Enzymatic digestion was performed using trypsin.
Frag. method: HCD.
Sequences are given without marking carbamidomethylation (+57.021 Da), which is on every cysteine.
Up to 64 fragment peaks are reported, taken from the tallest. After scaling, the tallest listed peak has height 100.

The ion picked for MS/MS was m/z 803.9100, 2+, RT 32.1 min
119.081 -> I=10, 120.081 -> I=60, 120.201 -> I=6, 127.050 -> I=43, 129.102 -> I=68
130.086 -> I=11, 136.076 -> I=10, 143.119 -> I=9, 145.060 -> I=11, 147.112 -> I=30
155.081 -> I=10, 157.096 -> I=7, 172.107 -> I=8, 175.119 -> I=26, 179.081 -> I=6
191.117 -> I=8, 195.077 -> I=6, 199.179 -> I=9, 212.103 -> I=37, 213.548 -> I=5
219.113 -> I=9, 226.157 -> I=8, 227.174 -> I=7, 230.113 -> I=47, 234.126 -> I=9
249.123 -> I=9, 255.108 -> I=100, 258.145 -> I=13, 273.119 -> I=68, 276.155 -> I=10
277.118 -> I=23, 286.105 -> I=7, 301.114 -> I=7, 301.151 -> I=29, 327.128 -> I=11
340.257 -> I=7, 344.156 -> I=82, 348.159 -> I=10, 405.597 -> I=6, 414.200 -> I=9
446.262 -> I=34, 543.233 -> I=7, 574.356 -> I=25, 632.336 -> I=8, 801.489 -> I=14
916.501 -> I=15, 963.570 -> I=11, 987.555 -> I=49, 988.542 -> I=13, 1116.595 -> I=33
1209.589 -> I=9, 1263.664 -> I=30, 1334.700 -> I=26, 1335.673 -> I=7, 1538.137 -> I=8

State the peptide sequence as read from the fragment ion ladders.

The neutral mass calculated from the precursor m/z 803.9100 and charge 2+ is 1605.805 Da.

Start at 19.018 (water plus a proton) and follow the y series from the C-terminus:
y1 147.112: +128.094 = K
y2 276.155: +129.043 = E
y4 446.262: +170.107 = perhaps A + V, or G + L/I (order unknown)
y5 574.356: +128.094 = K
y7 801.489: +227.133 = perhaps A + R, or L/I + N, or Q + V (order unknown)
y8 916.501: +115.012 = D
y9 987.555: +71.054 = A
y10 1116.595: +129.040 = E
y11 1263.664: +147.069 = F
y12 1334.700: +71.036 = A
Last y ion to whole peptide (MH+): 272.11 = an open gap

b ions read from the N-terminal end; the starting point is a proton (1.007):
b ion 145.060: +144.053 = perhaps G + S (order unknown)
b ion 273.119: +128.059 = Q
b ion 344.156: +71.037 = A

The steps fix [144.053 Da]QAFEAD[227.133 Da]K[170.107 Da]EK, where a mass stands for residues that they leave open.

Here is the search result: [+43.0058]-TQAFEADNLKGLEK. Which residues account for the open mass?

Gap 144.053 -> [+43.0058]-T (144.053)
Gap 227.133 -> NL (227.127)
Gap 170.107 -> GL (170.106)
Calculated mass 1605.800 Da; observed 1605.805 Da.

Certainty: confident
Peak annotations:
- imm(F), 120.081
- y1-H2O, 129.102
- y1-NH3, 130.086
- b1, 145.060
- y1, 147.112
- int(AF-CO), 191.117
- int(AF), 219.113
- int(FE-CO), 249.123
- b2-H2O, 255.108
- y2-H2O, 258.145
- b2, 273.119
- y2, 276.155
- int(FE), 277.118
- int(ADN), 301.114
- b3-NH3, 327.128
- b3, 344.156
- int(AFE), 348.159
- int(ADNL), 414.200
- y4, 446.262
- y5, 574.356
- y11²⁺, 632.336
- y7, 801.489
- y8, 916.501
- y9, 987.555
- y10, 1116.595
- y11, 1263.664
- y12, 1334.700